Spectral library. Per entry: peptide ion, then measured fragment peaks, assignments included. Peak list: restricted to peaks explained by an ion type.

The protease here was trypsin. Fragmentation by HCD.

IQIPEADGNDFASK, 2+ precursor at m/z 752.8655
(147.11 : 0.03) y1; (214.15 : 0.04) a2
(225.12 : 0.14) b2-NH3; (227.10 : 0.09) PE internal
(242.15 : 1.00) b2; (298.14 : 0.02) PEA internal
(305.18 : 0.03) y3; (355.23 : 0.10) b3
(452.25 : 0.03) y4; (575.76 : 0.10) y11++
(632.29 : 0.03) y12++; (738.35 : 0.13) y7
(853.37 : 0.04) y8; (906.40 : 0.03) y9-H2O
(924.41 : 0.11) y9; (1150.50 : 0.75) y11
Probability correct: 99%

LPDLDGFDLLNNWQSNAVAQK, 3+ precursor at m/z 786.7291
(147.11 : 0.34) y1; (159.09 : 1.00) imm W
(183.15 : 0.08) a2; (200.10 : 0.07) AQ internal
(201.12 : 0.09) DL-CO internal; (211.14 : 0.10) b2
(213.09 : 0.40) PD internal; (227.18 : 0.07) LL internal
(229.09 : 0.12) NN internal; (229.12 : 0.08) DL internal
(257.16 : 0.10) y2-H2O; (258.14 : 0.35) y2-NH3
(275.17 : 0.29) y2; (326.17 : 0.39) b3
(346.21 : 0.98) y3; (401.18 : 0.07) QSNA internal
(411.26 : 0.10) a4; (439.26 : 0.08) b4
(441.20 : 0.35) PDLD internal; (445.28 : 0.22) y4
(516.32 : 0.27) y5; (554.28 : 0.25) b5
(630.36 : 0.26) y6; (645.29 : 0.10) PDLDGF internal
(717.39 : 0.99) y7; (827.43 : 0.08) y8-H2O
(828.42 : 0.51) y8-NH3; (845.45 : 0.78) y8
(855.40 : 0.21) b8-H2O; (856.39 : 0.21) b8-H2O iso1
(873.40 : 0.85) b8; (958.49 : 0.12) a9
(968.48 : 0.12) b9-H2O; (986.48 : 0.45) b9
(1031.53 : 0.32) y9; (1099.58 : 0.10) b10
(1145.57 : 0.12) y10; (1213.59 : 0.10) b11
Probability correct: 99%

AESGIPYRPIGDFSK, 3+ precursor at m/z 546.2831
(147.11 : 0.24) y1; (173.09 : 0.65) a2
(201.09 : 0.33) b2; (216.13 : 0.05) y2-H2O
(234.14 : 0.24) y2; (327.13 : 0.10) b4-H2O
(381.21 : 0.19) y3; (553.26 : 0.04) y5
(581.81 : 0.10) y10-NH3++; (590.31 : 1.00) y10++
(619.81 : 0.04) b12-H2O++; (718.88 : 0.34) y13++
(763.40 : 0.12) y7; (1179.62 : 0.30) y10
Probability correct: 99%

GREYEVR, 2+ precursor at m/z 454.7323
(157.11 : 0.06) y1-H2O; (158.09 : 0.22) y1-NH3
(175.12 : 0.85) y1; (197.10 : 0.08) b2-NH3
(257.16 : 0.10) y2-NH3; (274.19 : 0.58) y2
(326.14 : 0.08) b3-NH3; (343.17 : 0.51) b3
(417.71 : 0.08) y6-NH3++; (446.22 : 0.70) precursor-NH3++
(566.29 : 0.47) y4; (607.28 : 0.37) a5
(618.25 : 0.08) b5-NH3; (635.28 : 1.00) b5
(677.33 : 0.06) y5-H2O; (695.33 : 0.10) y5
(706.36 : 0.46) a6; (734.35 : 0.28) b6
Probability correct: 90%